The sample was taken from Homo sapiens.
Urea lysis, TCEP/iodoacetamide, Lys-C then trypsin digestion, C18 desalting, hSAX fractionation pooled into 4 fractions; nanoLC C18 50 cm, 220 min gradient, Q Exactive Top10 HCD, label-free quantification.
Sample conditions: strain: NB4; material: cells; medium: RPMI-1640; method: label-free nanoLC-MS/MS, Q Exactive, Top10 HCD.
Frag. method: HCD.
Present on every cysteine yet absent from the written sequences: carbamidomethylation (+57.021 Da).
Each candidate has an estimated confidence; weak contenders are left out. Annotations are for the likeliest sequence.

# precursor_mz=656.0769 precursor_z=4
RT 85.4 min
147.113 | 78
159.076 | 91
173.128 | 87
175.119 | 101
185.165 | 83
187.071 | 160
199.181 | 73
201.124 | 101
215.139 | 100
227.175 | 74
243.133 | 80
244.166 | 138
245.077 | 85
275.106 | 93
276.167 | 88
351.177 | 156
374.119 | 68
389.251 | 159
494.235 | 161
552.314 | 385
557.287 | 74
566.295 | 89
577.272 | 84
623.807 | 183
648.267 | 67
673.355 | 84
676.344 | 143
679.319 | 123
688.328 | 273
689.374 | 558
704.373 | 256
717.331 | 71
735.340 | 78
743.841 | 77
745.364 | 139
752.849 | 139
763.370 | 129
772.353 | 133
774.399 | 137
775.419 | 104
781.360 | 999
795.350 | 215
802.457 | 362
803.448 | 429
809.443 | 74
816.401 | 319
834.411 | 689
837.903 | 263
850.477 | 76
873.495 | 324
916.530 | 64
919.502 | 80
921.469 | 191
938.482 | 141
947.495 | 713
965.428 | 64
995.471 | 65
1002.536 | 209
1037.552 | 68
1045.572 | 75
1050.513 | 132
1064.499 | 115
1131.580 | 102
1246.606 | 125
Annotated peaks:
m/z 159.076: internal SA
m/z 175.119: y1
m/z 187.071: internal GE
m/z 199.181: internal LL-CO
m/z 215.139: internal LT
m/z 227.175: internal LL
m/z 245.077: internal ED
m/z 276.167: y2
m/z 351.177: b3
m/z 374.119: internal EED
m/z 389.251: y3
m/z 552.314: y4
m/z 557.287: y9-H2O 2+
m/z 566.295: y9 2+
m/z 577.272: b5
m/z 623.807: y10 2+
m/z 676.344: b6
m/z 679.319: y11-H2O 2+
m/z 688.328: y11 2+
m/z 689.374: y5
m/z 743.841: y12-H2O 2+
m/z 745.364: b7-H2O
m/z 752.849: y12 2+
m/z 763.370: b7
m/z 772.353: y13-H2O 2+
m/z 781.360: y13 2+
m/z 802.457: y6
m/z 816.401: b22 3+
m/z 834.411: b8
m/z 837.903: y14 2+
m/z 873.495: y7
m/z 919.502: a9
m/z 947.495: b9
m/z 1002.536: y8
m/z 1131.580: y9
m/z 1246.606: y10
Sequence: VNHPQ[Deamidated]VSALLGEEDEEALHYLTR
Confidence: highly likely
Alternatives: none found
Monoisotopic mass: 2620.2769 Da | Error: +0.6 ppm | Backbone bonds with an ion: 19 of 22 | From protein: Protein SET (SET, Q01105) | Organism: Homo sapiens | Observed mass: 2620.278 Da